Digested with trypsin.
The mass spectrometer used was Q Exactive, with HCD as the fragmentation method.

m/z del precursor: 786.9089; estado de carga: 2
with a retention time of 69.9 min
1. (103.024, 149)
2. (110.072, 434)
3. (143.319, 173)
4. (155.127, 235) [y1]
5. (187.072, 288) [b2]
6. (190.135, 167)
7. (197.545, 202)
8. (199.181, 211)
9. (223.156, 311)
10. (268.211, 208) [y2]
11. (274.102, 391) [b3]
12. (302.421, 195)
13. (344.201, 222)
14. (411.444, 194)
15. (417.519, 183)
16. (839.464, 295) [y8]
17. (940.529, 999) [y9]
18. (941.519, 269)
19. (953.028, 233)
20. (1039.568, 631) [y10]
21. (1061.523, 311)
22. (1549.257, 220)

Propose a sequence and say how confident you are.
DASLM(ox)VTNDGATILK(+8), probability 0.99